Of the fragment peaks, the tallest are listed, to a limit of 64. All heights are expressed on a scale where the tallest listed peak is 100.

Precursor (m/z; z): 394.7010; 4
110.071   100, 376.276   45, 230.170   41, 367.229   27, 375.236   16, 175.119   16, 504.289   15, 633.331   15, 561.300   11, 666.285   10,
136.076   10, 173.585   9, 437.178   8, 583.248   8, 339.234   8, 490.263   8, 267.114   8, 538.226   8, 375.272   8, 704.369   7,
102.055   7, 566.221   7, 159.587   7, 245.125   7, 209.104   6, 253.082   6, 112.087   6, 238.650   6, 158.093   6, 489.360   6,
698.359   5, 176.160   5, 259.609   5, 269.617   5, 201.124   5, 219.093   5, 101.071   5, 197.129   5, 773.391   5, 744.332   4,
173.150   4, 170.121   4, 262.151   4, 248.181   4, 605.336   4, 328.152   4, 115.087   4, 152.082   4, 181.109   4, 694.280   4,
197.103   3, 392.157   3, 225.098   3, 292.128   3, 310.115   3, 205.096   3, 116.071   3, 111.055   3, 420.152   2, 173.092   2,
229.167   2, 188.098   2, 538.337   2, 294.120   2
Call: (+229.16)-HHEASSHADISR (very strong, 99%)
PTMs: a TMT 6/10/11-plex tag on the N-terminus; Precursor error: -0.2 ppm; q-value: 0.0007; Protein match: Filaggrin (FLG, P20930); Order not shown by the fragments: none
Peaks accounted for: 175.119 -> y1, 262.151 -> y2, 375.236 -> y3, 490.263 -> y4, 561.300 -> y5, 698.359 -> y6, 367.229 -> b1, 504.289 -> b2, 633.331 -> b3, 704.369 -> b4, 158.093 -> y1-NH3, 245.125 -> y2-NH3, 773.391 -> b5-H2O, 339.234 -> a1, 605.336 -> a3, 181.109 -> HA-CO internal, 197.103 -> SH-CO internal, 201.124 -> IS internal, 209.104 -> HA internal, 225.098 -> SH internal, 102.055 -> imm E, 110.071 -> imm H, 112.087 -> imm R-NH3, 230.170 -> tag ion

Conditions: The biological material was derived from Homo sapiens. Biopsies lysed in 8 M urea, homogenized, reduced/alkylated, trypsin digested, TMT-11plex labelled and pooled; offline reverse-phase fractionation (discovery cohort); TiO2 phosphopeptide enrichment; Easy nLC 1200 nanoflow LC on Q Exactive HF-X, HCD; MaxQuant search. Sample details: material: esophageal biopsy; multiplexed: Barrett's esophagus, paired adjacent normal and non-Barrett's control biopsies. Digestion was done with trypsin. Which instrument? Q Exactive HF-X. Note that fragments of known charge are reported as if singly charged.